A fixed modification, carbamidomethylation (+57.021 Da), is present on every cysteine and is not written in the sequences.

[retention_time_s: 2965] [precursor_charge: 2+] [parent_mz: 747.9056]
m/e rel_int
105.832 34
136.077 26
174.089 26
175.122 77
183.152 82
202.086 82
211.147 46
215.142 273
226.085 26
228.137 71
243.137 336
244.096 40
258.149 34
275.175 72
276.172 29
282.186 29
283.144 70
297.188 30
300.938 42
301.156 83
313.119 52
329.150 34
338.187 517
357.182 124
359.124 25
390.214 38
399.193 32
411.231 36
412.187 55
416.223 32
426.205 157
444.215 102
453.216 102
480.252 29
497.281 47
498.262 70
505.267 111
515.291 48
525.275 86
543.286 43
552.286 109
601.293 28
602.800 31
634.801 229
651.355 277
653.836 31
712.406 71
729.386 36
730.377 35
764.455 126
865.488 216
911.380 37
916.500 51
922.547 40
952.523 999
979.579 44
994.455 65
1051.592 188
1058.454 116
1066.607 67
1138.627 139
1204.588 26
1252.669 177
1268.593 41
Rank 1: LENSVSTIVVDYR
Estimated probability: 0.99
Elemental formula: C65H107N17O23; Theoretical neutral mass: 1493.7726 Da; Error: +16.1 ppm; Share of listed intensity explained: 68%; Backbone bonds with an ion: 10 of 12; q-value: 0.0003; Order not shown by the fragments: L1-E2, T7-I8
Peak assignments:
136.077	Imm-Y
174.089	NS-CO internal
175.122	y1
202.086	NS internal
215.142	a2
226.085	EN-H2O internal
243.137	b2
244.096	EN internal
283.144	NSV-H2O internal
301.156	NSV internal
338.187	y2
357.182	b3
416.223	a4
426.205	b4-H2O
444.215	b4
453.216	y3
515.291	a5
525.275	b5-H2O
543.286	b5
552.286	y4
651.355	y5
865.488	y7
952.523	y8
1051.592	y9
1138.627	y10
1252.669	y11
Further peaks fit a co-eluting peptide: LNPIFM(ox)MQDSGAR, 2+, precursor 748.37. Ions: b2 228.137, y4 390.214, y8 911.380, y9 1058.454, y11 1268.593

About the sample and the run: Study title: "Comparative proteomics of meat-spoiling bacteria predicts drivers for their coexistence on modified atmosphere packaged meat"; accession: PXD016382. The sample: material: bacterial cells; medium: meat simulation medium; time: exponential growth phase. Cleavage enzyme: trypsin. Instrument and fragmentation method: Q Exactive HF-X, HCD.